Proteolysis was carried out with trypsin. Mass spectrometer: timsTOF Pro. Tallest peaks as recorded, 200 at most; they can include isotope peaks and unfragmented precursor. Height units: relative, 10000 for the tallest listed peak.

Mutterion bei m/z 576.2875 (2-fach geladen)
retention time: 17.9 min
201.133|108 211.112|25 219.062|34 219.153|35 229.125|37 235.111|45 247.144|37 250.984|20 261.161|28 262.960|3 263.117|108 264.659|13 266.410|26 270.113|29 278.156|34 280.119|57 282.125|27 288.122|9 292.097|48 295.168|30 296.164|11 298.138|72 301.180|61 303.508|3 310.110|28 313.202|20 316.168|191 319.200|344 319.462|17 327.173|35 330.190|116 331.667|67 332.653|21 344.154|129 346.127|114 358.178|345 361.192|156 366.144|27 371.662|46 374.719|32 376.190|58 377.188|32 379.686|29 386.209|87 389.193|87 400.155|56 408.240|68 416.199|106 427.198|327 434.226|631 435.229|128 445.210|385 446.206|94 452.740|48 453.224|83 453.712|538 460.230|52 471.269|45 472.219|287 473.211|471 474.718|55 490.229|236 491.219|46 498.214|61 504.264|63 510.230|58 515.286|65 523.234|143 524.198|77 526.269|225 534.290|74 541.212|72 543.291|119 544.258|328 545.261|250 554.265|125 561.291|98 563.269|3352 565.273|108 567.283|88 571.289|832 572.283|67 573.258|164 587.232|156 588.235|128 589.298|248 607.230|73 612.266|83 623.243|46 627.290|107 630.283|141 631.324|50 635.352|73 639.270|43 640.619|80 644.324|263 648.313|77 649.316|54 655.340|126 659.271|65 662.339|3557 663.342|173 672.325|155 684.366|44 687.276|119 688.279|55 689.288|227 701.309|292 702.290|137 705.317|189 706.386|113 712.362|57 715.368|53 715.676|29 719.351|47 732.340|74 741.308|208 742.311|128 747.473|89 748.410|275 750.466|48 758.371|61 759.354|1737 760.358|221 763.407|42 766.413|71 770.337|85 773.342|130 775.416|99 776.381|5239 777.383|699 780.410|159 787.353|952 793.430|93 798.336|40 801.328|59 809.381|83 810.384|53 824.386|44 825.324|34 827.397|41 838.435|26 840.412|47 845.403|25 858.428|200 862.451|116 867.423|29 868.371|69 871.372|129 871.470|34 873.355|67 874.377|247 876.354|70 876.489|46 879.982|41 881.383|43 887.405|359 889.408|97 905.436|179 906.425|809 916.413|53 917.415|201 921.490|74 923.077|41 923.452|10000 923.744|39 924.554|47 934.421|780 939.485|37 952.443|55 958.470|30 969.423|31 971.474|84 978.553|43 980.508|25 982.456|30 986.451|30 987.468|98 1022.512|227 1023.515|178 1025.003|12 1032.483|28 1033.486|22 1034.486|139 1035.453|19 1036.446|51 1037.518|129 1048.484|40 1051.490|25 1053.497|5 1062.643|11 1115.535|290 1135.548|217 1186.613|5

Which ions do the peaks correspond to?
319.200 (y3 +TAK) | 434.226 (y4 +D) | 563.269 (y5 +E) | 662.339 (y6 +V) | 331.667 (y6++) | 776.381 (y7 +N) | 923.452 (y8 +F) | 1022.512 (y9 +V) | 376.190 (b3 +EVF) | 490.229 (b4 +N) | 589.298 (b5 +V) | 934.421 (b8 +EDT) | 644.324 (y6-H2O) | 758.371 (y7-H2O) | 759.354 (y7-NH3) | 379.686 (y7-H2O++) | 905.436 (y8-H2O) | 906.425 (y8-NH3) | 453.224 (y8-H2O++) | 453.712 (y8-NH3++) | 211.112 (b2-H2O) | 358.178 (b3-H2O) | 472.219 (b4-H2O) | 473.211 (b4-NH3) | 571.289 (b5-H2O) | 572.283 (b5-NH3) | 701.309 (b6-NH3) | 916.413 (b8-H2O) | 567.283 (precursor-H2O++) | 247.144 (VF internal) | 288.122 (DTA internal) | 346.127 (EDT internal) | 435.229 (y4 iso1) | 663.342 (y6 iso1) | 760.358 (y7-NH3 iso1) | 777.383 (y7 iso1) | 1023.515 (y9 iso1)

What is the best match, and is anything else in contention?
EVFNVEDTAK, high, 99%

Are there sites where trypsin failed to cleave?
It has none.

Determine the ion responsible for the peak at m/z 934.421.
m/z 934.421: b8, the first 8 residues (EVFNVEDT), charge 1+.